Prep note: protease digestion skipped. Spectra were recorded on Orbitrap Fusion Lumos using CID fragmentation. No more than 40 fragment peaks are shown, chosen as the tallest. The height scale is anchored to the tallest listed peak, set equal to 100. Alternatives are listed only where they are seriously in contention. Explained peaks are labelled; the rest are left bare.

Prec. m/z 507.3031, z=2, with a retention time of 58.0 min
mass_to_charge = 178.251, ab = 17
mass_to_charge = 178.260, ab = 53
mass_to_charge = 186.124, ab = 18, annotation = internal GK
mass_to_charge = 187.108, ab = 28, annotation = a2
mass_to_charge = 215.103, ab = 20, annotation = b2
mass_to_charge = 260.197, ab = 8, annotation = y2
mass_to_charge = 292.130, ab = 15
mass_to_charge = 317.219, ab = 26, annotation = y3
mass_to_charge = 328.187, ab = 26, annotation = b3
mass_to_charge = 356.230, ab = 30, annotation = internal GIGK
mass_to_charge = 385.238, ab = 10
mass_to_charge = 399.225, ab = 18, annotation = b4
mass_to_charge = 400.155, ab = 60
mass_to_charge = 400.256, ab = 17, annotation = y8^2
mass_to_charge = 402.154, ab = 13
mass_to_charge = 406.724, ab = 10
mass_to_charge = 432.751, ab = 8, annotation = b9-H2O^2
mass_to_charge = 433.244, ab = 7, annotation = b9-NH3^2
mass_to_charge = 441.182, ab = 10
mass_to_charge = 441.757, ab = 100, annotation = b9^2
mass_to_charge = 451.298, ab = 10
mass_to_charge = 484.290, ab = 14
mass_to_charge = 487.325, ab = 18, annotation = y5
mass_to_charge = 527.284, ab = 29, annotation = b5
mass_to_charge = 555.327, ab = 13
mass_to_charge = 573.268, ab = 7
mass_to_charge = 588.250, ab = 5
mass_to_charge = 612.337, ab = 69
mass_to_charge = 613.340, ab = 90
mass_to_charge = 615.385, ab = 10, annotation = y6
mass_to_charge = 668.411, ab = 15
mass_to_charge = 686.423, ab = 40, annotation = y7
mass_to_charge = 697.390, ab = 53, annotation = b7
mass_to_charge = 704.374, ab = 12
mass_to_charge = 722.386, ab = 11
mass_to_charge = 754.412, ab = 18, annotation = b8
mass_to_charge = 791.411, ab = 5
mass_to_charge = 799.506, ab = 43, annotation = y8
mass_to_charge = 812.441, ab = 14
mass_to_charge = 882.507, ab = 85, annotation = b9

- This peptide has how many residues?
  Length: 10 residues.

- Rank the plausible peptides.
  DVIAQGIGKL
Estimated confidence: 99%

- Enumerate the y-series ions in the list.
  y2, y3, y5, y6, y7 and y8.